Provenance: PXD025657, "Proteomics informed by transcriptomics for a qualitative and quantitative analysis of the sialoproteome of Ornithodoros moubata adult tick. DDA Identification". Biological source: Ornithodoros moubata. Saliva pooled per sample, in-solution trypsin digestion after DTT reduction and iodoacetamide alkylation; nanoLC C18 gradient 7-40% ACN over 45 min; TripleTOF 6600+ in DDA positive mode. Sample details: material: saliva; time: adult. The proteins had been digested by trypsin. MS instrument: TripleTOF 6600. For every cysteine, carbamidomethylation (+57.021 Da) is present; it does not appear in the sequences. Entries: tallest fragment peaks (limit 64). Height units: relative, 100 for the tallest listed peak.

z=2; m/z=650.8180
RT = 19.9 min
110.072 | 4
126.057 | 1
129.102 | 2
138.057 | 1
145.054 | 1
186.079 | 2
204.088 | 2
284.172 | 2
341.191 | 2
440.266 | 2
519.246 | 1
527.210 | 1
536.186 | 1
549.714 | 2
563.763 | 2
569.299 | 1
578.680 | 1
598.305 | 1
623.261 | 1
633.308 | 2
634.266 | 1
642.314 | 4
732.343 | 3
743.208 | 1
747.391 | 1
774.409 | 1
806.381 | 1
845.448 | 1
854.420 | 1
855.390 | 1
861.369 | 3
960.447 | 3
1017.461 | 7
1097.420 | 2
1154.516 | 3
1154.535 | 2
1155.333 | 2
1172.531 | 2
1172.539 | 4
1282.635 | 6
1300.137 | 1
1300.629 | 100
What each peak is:
110.072 imm H
129.102 y1-H2O
284.172 y2
341.191 y3
440.266 y4
569.299 y5
598.305 y10-H2O++
642.314 prec-NH3++
732.343 b6
861.369 b7
960.447 b8
1017.461 b9
1154.516 b10
1300.629 prec
Shortlist:
- SPFREDEVGHK | 99%
PTMs: none | Chemical formula: C56H85N17O19 | Monoisotopic mass: 1299.6208 Da | Error: +0.5 ppm | Intensity explained: 74% | Cleavages seen: 5 of 10 | Observed mass: 1299.621 Da